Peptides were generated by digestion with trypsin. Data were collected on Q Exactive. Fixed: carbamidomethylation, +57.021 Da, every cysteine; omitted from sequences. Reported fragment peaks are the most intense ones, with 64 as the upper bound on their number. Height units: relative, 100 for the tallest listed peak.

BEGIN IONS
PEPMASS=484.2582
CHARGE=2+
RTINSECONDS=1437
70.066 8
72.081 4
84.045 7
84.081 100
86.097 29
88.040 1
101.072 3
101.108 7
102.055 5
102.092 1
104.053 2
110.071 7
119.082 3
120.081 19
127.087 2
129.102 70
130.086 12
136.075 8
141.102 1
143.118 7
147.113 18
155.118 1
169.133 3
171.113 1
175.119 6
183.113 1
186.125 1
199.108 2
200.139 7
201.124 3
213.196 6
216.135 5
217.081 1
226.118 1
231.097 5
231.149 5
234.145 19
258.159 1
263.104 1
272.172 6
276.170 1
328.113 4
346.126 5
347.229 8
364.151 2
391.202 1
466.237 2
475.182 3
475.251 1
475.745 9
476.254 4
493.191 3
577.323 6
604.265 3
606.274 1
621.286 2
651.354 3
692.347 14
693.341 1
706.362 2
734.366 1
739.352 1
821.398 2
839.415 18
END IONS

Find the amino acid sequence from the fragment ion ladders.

With a charge of 2+, the precursor at m/z 484.2582 amounts to 966.502 Da as a neutral molecule.

Stepping through the y ions from the C-terminus, beginning from water plus a proton (19.018):
y1 147.113: +128.095 = K
y2 234.145: +87.032 = S
y3 347.229: +113.084 = L/I
y5 577.323: +230.094 = a mass that would fit E + T, or M + V
y6 692.347: +115.024 = D
y7 839.415: +147.068 = F
From the last y ion to the whole peptide (MH+): 128.09 = K

b series, N-terminal end first, starting from the mass of a proton (1.007):
b2 276.170: +275.163 = a mass that would fit F + K
b3 391.202: +115.032 = D
b5 621.286: +230.084 = a mass that would fit E + T
b6 734.366: +113.080 = L/I
b7 821.398: +87.032 = S
Subtracting water and the last b ion from MH+: 128.10 = K

So far the sequence reads KFD[230.084 Da]LSK, with masses in place of the unread parts. I and L are not distinguished.

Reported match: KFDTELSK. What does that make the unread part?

230.084 = TE (calculated 230.090)
Peptide mass: 966.502 Da (calculated).

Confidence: high, 99%
Annotation: imm E-H2O (84.05) | imm K-NH3 (84.08) | imm L/I (86.10) | imm D (88.04) | a1 (101.11) | imm E (102.06) | imm F (120.08) | y1-H2O (129.10) | y1-NH3 (130.09) | y1 (147.11) | y2-H2O (216.14) | y2 (234.15) | b2-H2O (258.16) | b2 (276.17) | int. DTE-H2O (328.11) | int. DTE (346.13) | y3 (347.23) | int. FDT (364.15) | b3 (391.20) | prec-H2O²⁺ (475.25) | prec-NH3²⁺ (475.75) | int. FDTE (493.19) | y5 (577.32) | b5-NH3 (604.27) | b5 (621.29) | y6 (692.35) | b6 (734.37) | b7 (821.40) | y7 (839.42)